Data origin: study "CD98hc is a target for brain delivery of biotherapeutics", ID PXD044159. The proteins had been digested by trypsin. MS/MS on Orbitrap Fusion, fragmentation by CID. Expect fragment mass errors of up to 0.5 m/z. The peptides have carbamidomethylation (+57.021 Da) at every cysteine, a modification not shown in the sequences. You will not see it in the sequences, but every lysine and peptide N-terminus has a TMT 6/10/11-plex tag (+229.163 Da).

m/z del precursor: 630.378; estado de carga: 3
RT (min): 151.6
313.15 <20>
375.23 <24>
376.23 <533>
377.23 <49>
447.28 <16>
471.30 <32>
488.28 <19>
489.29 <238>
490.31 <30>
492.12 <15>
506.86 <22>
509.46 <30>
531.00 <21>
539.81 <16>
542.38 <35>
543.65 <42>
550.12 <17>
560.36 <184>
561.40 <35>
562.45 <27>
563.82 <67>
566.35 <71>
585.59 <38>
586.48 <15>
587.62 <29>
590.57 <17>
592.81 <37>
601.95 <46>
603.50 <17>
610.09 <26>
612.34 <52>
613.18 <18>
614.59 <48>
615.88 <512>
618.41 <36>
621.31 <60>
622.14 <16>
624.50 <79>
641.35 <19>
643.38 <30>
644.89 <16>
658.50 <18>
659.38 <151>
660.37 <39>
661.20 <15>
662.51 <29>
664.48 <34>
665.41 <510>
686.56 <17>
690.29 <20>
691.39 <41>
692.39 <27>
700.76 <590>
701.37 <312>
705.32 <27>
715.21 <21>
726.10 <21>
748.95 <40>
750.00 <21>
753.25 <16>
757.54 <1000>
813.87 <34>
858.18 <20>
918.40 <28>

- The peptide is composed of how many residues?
  The peptide has 13 residues.

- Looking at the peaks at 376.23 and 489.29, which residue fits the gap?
  The interval measures 113.06 and matches leucine or isoleucine (L/I), residue mass 113.08.

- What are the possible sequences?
  * PGEEYIVNVVALK [99%]

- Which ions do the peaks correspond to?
  376.23  y1
489.29  y2
560.36  y3
659.38  y4
918.40  b6
615.88  b9 2+
665.41  b10 2+
700.76  b11 2+
757.54  b12 2+
377.23  y1 isotope
490.31  y2 isotope
561.40  y3 isotope
660.37  y4 isotope

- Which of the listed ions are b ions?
  b6, b9, b10, b11 and b12.

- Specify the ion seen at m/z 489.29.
  The signal at m/z 489.29 corresponds to y2, namely the last 2 residues (LK), charge 1+.

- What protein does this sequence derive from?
  Tenascin-R (TNR, Q92752), residues 476 to 488.

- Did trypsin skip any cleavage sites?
  Missed sites: 0.